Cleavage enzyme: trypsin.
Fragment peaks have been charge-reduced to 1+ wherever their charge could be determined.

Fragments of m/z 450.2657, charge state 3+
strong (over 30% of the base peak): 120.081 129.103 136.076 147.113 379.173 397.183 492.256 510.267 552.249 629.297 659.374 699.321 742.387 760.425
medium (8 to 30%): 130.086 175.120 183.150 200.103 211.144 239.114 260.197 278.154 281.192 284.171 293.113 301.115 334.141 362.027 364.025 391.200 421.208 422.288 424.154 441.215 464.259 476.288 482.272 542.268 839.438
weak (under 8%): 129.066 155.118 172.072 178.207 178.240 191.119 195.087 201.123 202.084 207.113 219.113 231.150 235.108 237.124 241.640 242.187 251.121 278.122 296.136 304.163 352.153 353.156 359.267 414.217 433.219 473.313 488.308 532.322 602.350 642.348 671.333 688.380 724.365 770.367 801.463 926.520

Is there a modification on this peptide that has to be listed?
No reportable modification.

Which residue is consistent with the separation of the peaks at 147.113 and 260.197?
The two peaks differ by 113.084; this matches leucine or isoleucine (L/I), residue mass 113.084.

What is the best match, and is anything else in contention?
LKYALTGNEVLK
Assignment confidence: almost certain
Other possibilities: -

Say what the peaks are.
y1-H2O = 129.10, y1-NH3 = 130.09, imm. Y = 136.08, y1 = 147.11, b2 = 242.19, y2 = 260.20, y3 = 359.27, y9-NH3^2 = 464.26, b4 = 476.29, y4 = 488.31, y5 = 602.35, y6-NH3 = 642.35, y6 = 659.37, y7 = 760.43

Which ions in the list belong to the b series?
b2 and b4.

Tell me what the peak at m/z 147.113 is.
Peak m/z 147.113 -> y1: the last residue (K), charge 1+.

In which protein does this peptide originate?
Small ribosomal subunit protein eS4 (RpS4, Q95V34, Spodoptera frugiperda), residues 52 to 63 (other genes whose proteins hold it: 2).

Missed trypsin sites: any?
No cut occurred after K2, so the count is 1.